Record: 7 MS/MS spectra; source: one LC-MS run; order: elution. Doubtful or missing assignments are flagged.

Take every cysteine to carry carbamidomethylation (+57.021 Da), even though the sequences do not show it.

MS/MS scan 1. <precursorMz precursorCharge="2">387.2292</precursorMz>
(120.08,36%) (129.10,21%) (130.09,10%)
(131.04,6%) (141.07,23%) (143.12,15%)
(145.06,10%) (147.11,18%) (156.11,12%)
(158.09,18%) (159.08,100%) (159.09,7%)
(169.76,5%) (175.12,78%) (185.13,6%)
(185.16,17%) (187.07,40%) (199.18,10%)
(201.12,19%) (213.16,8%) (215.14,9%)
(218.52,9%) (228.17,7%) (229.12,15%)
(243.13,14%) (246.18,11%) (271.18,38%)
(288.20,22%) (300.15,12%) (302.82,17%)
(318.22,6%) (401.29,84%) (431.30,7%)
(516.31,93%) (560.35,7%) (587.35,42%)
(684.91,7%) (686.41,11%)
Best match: SGIDIIR - probable
Fragment assignments: 175.12: y1, 288.20: y2, 401.29: y3, 516.31: y4, 686.41: y6, 145.06: b2, 158.09: y1-NH3, 271.18: y2-NH3, 201.12: int ID-CO, 229.12: int ID

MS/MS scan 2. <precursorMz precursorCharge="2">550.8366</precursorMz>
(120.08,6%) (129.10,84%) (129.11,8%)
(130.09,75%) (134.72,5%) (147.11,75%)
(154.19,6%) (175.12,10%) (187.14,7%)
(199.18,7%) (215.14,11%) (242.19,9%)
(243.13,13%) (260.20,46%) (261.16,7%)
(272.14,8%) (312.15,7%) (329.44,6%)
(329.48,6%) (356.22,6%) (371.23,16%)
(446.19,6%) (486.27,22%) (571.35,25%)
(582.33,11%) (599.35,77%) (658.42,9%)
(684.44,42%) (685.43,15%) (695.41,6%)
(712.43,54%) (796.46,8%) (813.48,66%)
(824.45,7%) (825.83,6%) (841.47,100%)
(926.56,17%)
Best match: no peptide assigned

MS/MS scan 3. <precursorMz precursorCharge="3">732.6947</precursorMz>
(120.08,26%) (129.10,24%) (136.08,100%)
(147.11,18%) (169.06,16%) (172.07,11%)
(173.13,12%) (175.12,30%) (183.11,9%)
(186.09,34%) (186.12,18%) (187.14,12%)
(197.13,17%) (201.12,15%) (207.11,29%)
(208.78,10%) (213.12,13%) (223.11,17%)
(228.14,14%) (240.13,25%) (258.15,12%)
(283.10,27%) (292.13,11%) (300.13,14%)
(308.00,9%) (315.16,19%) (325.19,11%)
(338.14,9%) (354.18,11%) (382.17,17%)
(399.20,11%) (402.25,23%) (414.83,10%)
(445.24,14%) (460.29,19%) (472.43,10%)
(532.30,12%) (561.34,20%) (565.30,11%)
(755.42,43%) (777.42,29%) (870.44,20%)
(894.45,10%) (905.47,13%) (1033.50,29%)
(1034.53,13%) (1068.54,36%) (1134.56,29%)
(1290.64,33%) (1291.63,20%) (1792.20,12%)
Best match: no confident match

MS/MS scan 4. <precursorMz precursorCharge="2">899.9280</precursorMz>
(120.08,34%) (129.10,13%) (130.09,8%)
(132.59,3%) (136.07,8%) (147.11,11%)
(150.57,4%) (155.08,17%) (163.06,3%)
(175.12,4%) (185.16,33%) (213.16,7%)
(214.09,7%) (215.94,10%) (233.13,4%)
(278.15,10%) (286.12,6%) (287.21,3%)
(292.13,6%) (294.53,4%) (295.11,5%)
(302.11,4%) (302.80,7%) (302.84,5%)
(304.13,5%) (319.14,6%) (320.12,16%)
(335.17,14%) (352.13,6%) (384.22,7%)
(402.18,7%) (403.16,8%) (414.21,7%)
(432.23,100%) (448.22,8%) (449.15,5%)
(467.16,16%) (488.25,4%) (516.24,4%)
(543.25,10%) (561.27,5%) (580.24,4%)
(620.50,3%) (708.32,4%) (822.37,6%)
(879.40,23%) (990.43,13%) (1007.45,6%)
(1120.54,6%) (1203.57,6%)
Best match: not identified

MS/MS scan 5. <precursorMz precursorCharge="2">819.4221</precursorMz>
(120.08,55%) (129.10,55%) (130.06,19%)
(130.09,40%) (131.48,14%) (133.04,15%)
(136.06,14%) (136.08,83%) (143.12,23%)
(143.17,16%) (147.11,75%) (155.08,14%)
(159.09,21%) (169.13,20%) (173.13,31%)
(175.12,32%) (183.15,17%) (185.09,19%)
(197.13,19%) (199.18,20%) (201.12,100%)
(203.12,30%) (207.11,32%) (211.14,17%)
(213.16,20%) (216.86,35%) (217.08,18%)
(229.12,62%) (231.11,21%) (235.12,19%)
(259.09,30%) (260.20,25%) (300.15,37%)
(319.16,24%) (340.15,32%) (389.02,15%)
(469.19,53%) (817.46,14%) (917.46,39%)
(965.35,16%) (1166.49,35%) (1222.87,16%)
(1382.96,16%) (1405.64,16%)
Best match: unassigned

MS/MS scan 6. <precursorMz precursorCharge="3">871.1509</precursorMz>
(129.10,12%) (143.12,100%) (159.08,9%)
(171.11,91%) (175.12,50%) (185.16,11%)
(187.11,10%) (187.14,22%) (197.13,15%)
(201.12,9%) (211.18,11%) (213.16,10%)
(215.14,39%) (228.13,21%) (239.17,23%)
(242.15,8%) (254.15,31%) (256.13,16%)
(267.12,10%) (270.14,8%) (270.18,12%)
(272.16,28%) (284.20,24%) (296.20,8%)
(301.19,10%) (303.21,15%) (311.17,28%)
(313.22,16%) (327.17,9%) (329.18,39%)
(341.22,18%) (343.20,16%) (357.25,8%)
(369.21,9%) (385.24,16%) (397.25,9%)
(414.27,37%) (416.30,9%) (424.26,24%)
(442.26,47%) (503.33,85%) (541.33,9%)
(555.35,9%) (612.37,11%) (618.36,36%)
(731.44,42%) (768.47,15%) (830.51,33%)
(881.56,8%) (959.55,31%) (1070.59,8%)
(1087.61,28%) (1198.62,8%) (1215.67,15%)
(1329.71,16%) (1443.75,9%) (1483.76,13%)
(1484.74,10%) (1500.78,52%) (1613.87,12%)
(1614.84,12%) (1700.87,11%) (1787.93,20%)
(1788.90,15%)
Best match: VAIGTSVAEVQEHFVSRVVEVAKR picked at isotope +1 - likely
Fragment assignments: 175.12: y1, 303.21: y2, 171.11: b2, 284.20: b3, 341.22: b4, 442.26: b5, 424.26: b5-H2O, 143.12: a2, 313.22: a4, 414.27: a5, 242.15: int AIG, 254.15: int IGT-H2O, 272.16: int IGT, 343.20: int AIGT

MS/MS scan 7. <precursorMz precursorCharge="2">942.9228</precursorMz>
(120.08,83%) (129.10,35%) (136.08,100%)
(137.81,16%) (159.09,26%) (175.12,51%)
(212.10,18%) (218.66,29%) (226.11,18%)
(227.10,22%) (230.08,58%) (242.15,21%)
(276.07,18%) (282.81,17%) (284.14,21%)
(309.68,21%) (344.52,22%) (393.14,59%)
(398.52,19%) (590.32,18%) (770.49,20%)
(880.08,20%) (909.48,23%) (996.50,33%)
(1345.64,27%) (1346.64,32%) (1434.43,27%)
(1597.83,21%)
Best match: unassigned

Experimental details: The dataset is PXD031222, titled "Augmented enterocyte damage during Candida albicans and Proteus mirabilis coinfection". Organisms in this study: Candida albicans and Proteus mirabilis HI4320. Sample conditions: strain: HI4320; medium: KBM cell culture medium; treatment: none (unconditioned medium); time: 5 h. The proteins underwent trypsin digestion. Source instrument: Q Exactive HF.